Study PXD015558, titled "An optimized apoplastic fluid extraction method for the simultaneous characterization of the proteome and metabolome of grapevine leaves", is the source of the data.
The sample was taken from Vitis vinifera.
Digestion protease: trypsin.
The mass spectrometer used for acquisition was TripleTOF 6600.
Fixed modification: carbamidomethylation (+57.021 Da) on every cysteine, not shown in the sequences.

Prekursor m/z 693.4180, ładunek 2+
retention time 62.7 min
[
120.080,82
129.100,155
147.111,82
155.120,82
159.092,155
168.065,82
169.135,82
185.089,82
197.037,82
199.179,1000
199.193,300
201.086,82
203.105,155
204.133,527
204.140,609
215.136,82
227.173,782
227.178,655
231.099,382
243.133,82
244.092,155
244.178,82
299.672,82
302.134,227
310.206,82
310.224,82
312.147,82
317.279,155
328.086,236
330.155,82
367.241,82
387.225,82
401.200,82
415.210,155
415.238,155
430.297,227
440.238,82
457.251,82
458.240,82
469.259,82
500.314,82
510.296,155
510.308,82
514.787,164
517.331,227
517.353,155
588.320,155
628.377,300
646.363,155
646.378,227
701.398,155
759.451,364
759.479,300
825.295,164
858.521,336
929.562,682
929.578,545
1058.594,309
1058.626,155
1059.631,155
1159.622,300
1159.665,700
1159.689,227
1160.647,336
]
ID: LLTEAVLESIIGK (confidence 99%)
Mass error: +2.7 ppm; Explained intensity: 51%; Backbone bonds with an ion: 10 of 12; Observed mass: 1384.821 Da; Residues whose order the peaks leave open: none
Fragment ions:
[
120.080,82 "?"
129.100,155 "y1-18"
147.111,82 "y1"
155.120,82 "?"
159.092,155 "?"
168.065,82 "?"
169.135,82 "?"
185.089,82 "?"
197.037,82 "?"
199.179,1000 "a2"
199.193,300 "?"
201.086,82 "EA internal"
203.105,155 "TE-28 internal"
204.133,527 "y2"
204.140,609 "?"
215.136,82 "LT internal"
227.173,782 "b2"
227.178,655 "?"
231.099,382 "TE internal"
243.133,82 "LE internal"
244.092,155 "?"
244.178,82 "?"
299.672,82 "?"
302.134,227 "TEA internal"
310.206,82 "b3-18"
310.224,82 "?"
312.147,82 "?"
317.279,155 "?"
328.086,236 "?"
330.155,82 "?"
367.241,82 "?"
387.225,82 "?"
401.200,82 "TEAV internal"
415.210,155 "LTEA internal"
415.238,155 "?"
430.297,227 "y4"
440.238,82 "?"
457.251,82 "b4"
458.240,82 "?"
469.259,82 "?"
500.314,82 "y5-17"
510.296,155 "b5-18"
510.308,82 "?"
514.787,164 "?"
517.331,227 "y5"
517.353,155 "?"
588.320,155 "?"
628.377,300 "?"
646.363,155 "?"
646.378,227 "y6"
701.398,155 "?"
759.451,364 "y7"
759.479,300 "?"
825.295,164 "?"
858.521,336 "y8"
929.562,682 "y9"
929.578,545 "?"
1058.594,309 "y10"
1058.626,155 "?"
1059.631,155 "?"
1159.622,300 "?"
1159.665,700 "y11"
1159.689,227 "?"
1160.647,336 "?"
]